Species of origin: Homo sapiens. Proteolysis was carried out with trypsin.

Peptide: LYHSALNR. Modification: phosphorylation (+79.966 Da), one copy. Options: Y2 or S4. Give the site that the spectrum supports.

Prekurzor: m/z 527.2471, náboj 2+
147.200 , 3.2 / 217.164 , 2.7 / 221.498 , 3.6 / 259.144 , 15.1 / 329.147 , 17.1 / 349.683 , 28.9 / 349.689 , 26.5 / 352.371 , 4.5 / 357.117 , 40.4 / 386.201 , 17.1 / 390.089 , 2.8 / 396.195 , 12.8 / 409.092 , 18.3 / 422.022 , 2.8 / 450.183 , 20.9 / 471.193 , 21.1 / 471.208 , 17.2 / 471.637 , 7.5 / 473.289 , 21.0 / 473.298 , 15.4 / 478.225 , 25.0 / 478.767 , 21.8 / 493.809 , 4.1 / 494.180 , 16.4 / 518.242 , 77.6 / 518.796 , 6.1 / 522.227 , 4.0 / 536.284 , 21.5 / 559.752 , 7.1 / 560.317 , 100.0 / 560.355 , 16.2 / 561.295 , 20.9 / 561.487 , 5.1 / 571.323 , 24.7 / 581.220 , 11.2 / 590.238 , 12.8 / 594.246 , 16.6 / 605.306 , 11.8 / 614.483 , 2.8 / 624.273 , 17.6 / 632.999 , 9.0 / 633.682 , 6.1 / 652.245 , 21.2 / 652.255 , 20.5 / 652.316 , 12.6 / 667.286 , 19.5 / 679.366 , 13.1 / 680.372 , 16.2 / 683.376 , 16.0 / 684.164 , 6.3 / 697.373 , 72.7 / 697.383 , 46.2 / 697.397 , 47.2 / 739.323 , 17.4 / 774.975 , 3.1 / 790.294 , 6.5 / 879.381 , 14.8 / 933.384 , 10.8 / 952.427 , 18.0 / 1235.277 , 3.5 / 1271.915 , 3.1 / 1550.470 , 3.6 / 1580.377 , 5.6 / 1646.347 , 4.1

Looking at b2 at 357.117, y5 at 560.317 and y6 at 697.373, the match is with Y2, not with S4. The modified site is Y2, giving LY(+79.97)HSALNR.

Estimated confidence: 99%
Ions assigned: {"357.117": "b2", "473.289": "y4", "494.180": "b3", "518.242": "parent-H2O++", "560.317": "y5", "581.220": "b4", "652.245": "b5", "679.366": "y6-H2O", "697.373": "y6", "879.381": "b7"}